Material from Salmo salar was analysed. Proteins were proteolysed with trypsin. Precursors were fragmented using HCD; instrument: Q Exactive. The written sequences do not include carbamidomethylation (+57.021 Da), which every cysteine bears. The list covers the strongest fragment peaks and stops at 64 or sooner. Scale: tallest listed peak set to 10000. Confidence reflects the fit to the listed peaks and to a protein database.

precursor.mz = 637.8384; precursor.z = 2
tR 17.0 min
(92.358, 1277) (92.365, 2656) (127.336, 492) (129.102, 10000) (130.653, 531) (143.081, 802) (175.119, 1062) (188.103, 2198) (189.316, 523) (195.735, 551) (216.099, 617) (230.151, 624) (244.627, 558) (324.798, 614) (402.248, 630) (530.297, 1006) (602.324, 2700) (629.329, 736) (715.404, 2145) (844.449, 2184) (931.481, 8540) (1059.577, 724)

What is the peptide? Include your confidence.
NTKSEIAELNR [very strong, 99%]

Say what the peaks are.
175.119 y1
188.103 a2
216.099 b2
230.151 internal-TK
402.248 y3
530.297 y9^2
602.324 y5
629.329 precursor-NH3^2
715.404 y6
844.449 y7
931.481 y8
1059.577 y9

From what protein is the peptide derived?
Keratin, type II cytoskeletal cochleal (LOC106566974, A0A1S3LJL6), residues 370 to 380.

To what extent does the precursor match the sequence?
The expected m/z is 637.8386, making the error -0.3 ppm.

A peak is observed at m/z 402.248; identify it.
What appears at m/z 402.248 is y3, namely the last 3 residues (LNR), charge 1+.

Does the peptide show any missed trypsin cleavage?
Missed sites: 1, after K3.